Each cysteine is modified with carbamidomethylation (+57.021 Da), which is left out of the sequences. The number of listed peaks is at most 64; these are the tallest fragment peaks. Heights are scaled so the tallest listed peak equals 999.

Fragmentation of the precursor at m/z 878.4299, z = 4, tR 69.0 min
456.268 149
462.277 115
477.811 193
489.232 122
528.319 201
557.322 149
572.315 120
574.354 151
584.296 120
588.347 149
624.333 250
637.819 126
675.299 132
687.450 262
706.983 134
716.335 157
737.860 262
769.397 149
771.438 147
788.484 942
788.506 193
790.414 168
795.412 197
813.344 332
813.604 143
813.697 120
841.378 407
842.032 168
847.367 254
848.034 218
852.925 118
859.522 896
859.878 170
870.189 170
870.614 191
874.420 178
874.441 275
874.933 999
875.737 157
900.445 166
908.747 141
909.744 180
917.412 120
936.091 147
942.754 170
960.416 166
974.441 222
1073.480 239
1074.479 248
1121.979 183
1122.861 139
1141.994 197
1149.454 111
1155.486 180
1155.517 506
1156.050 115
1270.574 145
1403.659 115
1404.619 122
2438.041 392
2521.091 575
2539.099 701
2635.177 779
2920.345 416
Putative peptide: SGGDYSDFKTEESKSVEADLYETLATLLLNSK
Estimated probability: 0.60
Annotated peaks:
456.268 149 unassigned
462.277 115 unassigned
477.811 193 unassigned
489.232 122 unassigned
528.319 201 y10-H2O++
557.322 149 y5-NH3
572.315 120 unassigned
574.354 151 y5
584.296 120 unassigned
588.347 149 unassigned
624.333 250 unassigned
637.819 126 unassigned
675.299 132 unassigned
687.450 262 unassigned
706.983 134 unassigned
716.335 157 unassigned
737.860 262 unassigned
769.397 149 unassigned
771.438 147 unassigned
788.484 942 y7
788.506 193 unassigned
790.414 168 unassigned
795.412 197 unassigned
813.344 332 b22+++
813.604 143 unassigned
813.697 120 unassigned
841.378 407 unassigned
842.032 168 unassigned
847.367 254 unassigned
848.034 218 unassigned
852.925 118 unassigned
859.522 896 y8
859.878 170 unassigned
870.189 170 unassigned
870.614 191 unassigned
874.420 178 unassigned
874.441 275 unassigned
874.933 999 unassigned
875.737 157 unassigned
900.445 166 unassigned
908.747 141 unassigned
909.744 180 unassigned
917.412 120 unassigned
936.091 147 unassigned
942.754 170 unassigned
960.416 166 unassigned
974.441 222 unassigned
1073.480 239 b20++
1074.479 248 unassigned
1121.979 183 unassigned
1122.861 139 unassigned
1141.994 197 unassigned
1149.454 111 unassigned
1155.486 180 unassigned
1155.517 506 unassigned
1156.050 115 unassigned
1270.574 145 unassigned
1403.659 115 unassigned
1404.619 122 unassigned
2438.041 392 b22
2521.091 575 b23-H2O
2539.099 701 b23
2635.177 779 b24-NH3
2920.345 416 b27-NH3

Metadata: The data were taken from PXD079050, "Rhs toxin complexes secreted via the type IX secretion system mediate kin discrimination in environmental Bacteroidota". Derived from Chryseobacterium nematophagum. Digest: trypsin. What were the spectra measured on? timsTOF HT.